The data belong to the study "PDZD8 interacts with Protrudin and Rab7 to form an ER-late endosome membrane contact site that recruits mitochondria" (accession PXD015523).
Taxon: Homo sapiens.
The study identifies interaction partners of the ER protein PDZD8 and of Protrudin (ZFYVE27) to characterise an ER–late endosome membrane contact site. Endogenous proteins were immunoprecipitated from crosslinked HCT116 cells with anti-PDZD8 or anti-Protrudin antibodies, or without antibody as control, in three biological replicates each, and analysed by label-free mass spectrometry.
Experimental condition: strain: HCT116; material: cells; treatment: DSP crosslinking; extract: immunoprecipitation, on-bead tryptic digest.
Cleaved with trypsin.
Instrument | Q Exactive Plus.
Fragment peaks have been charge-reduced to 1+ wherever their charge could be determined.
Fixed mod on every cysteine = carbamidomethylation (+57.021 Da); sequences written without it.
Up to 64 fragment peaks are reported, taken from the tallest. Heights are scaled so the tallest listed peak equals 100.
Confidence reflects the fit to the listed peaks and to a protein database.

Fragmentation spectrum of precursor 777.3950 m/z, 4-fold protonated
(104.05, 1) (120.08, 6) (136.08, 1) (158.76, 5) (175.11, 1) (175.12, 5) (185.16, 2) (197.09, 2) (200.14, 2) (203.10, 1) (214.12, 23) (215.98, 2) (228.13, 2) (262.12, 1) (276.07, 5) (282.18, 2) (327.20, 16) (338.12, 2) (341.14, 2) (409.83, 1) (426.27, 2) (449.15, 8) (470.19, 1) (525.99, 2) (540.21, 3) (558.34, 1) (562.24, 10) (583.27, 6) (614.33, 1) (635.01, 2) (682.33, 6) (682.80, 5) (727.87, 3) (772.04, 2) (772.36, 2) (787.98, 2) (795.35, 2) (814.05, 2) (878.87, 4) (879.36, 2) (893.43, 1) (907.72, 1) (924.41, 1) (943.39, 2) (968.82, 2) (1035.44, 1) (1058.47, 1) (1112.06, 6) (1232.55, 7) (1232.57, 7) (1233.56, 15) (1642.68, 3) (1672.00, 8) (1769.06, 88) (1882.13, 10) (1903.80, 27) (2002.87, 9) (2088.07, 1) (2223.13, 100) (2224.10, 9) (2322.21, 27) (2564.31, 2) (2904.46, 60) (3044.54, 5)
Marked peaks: 175.12 is y1, 2223.13 is y18, 1112.06 is y18++, 2322.21 is y19, 2564.31 is y21, 2904.46 is y24, 968.82 is y24+++, 203.10 is b2, 175.11 is a2, 341.14 is int. PDQ, 470.19 is int. PDQE, 583.27 is int. PDQEL
Plausible peptides: {"TTPDQELVPASEPVWERPWSVEEIRR": 0.60}